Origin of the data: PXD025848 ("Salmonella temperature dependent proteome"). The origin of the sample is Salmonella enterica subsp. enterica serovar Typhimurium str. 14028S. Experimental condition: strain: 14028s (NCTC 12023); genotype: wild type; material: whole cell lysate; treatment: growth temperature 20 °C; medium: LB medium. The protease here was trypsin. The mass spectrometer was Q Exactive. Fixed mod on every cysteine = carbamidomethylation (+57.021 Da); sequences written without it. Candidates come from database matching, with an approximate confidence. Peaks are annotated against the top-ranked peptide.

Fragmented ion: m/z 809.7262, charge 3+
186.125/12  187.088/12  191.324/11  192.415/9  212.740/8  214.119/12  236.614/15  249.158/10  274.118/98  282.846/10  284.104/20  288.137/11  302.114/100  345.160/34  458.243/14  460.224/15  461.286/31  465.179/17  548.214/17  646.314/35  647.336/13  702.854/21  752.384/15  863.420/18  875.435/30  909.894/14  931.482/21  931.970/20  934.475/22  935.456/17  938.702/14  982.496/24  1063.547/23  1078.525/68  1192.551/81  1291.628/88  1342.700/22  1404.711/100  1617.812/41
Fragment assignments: internal NV-CO = 186.125, internal NV = 214.119, a2 = 274.118, b2-H2O = 284.104, b2 = 302.114, internal MNV = 345.160, internal LMNV = 458.243, internal TLMN = 460.224, y4 = 461.286, b3 = 465.179, b4-H2O = 548.214, y13++ = 646.314, y6 = 647.336, y14++ = 702.854, y15++ = 752.384, y8 = 863.420, y18++ = 931.482, y9 = 934.475, y20++ = 1063.547, y11 = 1078.525, y12 = 1192.551, y13 = 1291.628, y14 = 1404.711, y16 = 1617.812
Rank 1: DWYTLMNVIVNGSASEADSARK (prob. 99%)
Mods: none | Molecular formula: C104H163N29O36S | Monoisotopic mass: 2426.1536 Da | Intensity explained: 80% | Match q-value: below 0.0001